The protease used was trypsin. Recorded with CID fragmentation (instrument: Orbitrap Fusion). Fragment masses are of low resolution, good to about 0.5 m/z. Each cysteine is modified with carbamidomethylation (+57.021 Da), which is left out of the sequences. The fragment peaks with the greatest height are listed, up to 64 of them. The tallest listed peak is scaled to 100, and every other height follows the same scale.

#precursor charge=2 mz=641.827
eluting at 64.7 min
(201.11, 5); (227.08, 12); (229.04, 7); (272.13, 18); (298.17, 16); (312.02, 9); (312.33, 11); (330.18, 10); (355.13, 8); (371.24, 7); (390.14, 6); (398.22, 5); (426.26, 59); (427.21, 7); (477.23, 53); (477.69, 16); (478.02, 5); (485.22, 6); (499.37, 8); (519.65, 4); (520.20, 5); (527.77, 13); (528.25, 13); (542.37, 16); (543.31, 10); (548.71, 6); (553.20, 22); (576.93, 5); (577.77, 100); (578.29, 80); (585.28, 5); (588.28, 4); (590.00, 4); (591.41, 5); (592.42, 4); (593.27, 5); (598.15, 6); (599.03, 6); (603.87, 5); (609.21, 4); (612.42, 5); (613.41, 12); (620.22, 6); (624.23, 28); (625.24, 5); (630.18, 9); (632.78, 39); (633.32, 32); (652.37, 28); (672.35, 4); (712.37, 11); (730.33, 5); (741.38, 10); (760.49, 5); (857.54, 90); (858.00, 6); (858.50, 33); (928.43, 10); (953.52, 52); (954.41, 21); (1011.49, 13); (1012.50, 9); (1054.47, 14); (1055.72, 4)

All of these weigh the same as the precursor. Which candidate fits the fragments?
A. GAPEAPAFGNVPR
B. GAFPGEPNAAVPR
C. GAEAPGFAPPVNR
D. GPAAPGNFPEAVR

Which one? A, GAPEAPAFGNVPR. Matched fragment ions of the b and y series: 13 for A, 6 for B, 8 for C and 2 for D.

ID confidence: 0.99
Marked peaks:
- y2, 272.13
- b4, 355.13
- y3, 371.24
- a5, 398.22
- b5, 426.26
- b5 13C, 427.21
- y4, 485.22
- y5, 542.37
- y11²⁺, 577.77
- y12²⁺, 613.41
- p-H2O²⁺, 632.78
- y6-NH3, 672.35
- b8, 741.38
- y7, 760.49
- y8, 857.54
- y9, 928.43
- b11, 1011.49
- b11 13C, 1012.50